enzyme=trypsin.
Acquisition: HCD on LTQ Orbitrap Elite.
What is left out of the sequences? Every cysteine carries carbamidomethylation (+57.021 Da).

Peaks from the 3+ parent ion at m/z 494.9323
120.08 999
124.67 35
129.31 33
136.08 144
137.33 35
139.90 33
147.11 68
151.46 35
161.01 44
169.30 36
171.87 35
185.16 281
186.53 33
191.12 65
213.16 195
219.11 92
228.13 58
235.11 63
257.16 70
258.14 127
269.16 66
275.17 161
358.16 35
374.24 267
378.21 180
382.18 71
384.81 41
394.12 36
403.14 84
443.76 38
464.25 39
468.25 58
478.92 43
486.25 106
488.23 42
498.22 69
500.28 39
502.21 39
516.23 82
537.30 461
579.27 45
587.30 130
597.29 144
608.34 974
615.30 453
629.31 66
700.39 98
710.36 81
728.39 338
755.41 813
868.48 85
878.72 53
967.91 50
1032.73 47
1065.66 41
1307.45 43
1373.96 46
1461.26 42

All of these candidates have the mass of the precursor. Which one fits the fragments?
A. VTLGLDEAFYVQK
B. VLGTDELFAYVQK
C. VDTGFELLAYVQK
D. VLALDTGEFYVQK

Best fit: B

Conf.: very high, 99%
Peak labels: Imm-F (120.08), Imm-Y (136.08), y1+ (147.11), a2+ (185.16), int. FA-CO (191.12), b2+ (213.16), int. FA (219.11), int. VQ (228.13), int. AY (235.11), y2-H2O+ (257.16), y2-NH3+ (258.14), y4++ (269.16), y2+ (275.17), int. DEL (358.16), y3+ (374.24), y6++ (378.21), int. FAY (382.18), int. GTDE (403.14), b5-H2O+ (468.25), b5+ (486.25), y4+ (537.30), a6+ (587.30), b6-H2O+ (597.29), y5+ (608.34), b6+ (615.30), a7+ (700.39), b7-H2O+ (710.36), b7+ (728.39), y6+ (755.41)